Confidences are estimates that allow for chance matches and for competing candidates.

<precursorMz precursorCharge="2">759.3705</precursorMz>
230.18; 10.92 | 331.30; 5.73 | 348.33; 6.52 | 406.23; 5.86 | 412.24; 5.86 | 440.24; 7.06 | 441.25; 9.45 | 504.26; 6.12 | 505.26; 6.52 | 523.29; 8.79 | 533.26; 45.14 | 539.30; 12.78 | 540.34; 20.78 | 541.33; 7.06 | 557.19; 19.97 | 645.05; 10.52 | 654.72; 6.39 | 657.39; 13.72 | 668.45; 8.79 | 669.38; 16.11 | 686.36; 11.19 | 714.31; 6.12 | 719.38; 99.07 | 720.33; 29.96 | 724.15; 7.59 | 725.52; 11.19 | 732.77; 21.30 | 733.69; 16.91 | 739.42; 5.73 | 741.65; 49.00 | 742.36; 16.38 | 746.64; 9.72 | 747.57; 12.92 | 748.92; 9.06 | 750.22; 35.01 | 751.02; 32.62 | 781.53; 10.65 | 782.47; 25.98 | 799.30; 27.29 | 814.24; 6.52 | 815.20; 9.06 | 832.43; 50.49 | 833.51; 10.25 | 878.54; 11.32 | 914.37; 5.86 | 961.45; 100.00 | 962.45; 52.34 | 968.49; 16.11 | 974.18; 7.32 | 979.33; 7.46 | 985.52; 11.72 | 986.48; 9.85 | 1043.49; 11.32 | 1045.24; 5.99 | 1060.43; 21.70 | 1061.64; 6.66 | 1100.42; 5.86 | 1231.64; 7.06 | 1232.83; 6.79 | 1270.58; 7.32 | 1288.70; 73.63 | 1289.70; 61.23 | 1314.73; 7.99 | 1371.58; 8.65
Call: TQGGNVEIWNANSK (99%)
Elemental formula: C64H100N20O23
Monoisotopic mass: 1516.7270 Da
Precursor mass error: -0.4 ppm
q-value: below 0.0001
Measured neutral mass: 1516.726 Da
What each peak is: b2 at 230.18; y3-NH3 at 331.30; y3 at 348.33; b5-H2O at 440.24; b5-NH3 at 441.25; y5 at 533.26; b6-H2O at 539.30; b6-NH3 at 540.34; b6-NH3 M+1 at 541.33; b6 at 557.19; y12++ at 645.05; b7-NH3 at 669.38; b7 at 686.36; y6 at 719.38; y6 M+1 at 720.33; precursor-H2O++ at 750.22; b8-NH3 at 782.47; b8 at 799.30; y7 at 832.43; y7 M+1 at 833.51; y8 at 961.45; y8 M+1 at 962.45; b9-NH3 at 968.49; b9 at 985.52; y9-NH3 at 1043.49; y9 at 1060.43; y11 at 1231.64; y11 M+1 at 1232.83; y12-H2O at 1270.58; y12 at 1288.70; y12 M+1 at 1289.70; b13 at 1371.58

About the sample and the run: The study covers Bathymodiolus thermophilus and Bathymodiolus azoricus. Sample details: material: gill tissue. Digestion was done with trypsin. Fragment m/z values are accurate only to about 0.5.